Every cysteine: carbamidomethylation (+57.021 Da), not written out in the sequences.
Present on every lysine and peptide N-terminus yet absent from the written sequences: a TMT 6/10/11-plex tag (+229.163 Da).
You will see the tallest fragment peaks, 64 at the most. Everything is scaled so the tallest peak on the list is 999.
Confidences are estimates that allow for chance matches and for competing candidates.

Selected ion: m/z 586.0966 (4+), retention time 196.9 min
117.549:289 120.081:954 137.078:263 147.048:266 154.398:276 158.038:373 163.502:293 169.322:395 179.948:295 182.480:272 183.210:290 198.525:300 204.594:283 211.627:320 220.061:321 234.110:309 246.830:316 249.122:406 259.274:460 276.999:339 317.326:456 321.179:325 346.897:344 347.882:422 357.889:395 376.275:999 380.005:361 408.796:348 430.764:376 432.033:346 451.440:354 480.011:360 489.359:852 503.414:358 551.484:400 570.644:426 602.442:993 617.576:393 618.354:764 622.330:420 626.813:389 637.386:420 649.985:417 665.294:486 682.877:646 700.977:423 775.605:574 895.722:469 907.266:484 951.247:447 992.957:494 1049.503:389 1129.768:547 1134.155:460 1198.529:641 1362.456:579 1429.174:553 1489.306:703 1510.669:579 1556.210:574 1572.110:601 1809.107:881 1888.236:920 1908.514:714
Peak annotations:
| m/z | ion |
|---|---|
| 376.275 | y1 |
| 489.359 | y2 |
| 602.442 | y3 |
| 430.764 | b4++ |
| 618.354 | b7++ |
| 682.877 | b8++ |
| 120.081 | imm F |
Hits: {"GKTDFVEEVFELIK": 0.90}
Formula: C101[13C]12H180N19[15N]3O30
Calculated monoisotopic mass: 2340.3549 Da
Mass error: +1.0 ppm
Explained intensity: 19%
Bonds covered: 6 of 13
Organism: Mytilus galloprovincialis
Order not fixed by the main ion series: G1-D4, F5-E7, V9-E11

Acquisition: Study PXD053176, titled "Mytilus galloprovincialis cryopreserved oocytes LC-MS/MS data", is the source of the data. The sample material stems from Mytilus galloprovincialis. The sample: material: oocytes; multiplexed conditions: seawater control, DMSO 1.5 M, ethylene glycol 1.5 M, each cryoprotectant with flash freezing or monitored slow freezing; fraction: 6. The digestion used trypsin. Data acquired on LTQ Orbitrap Elite.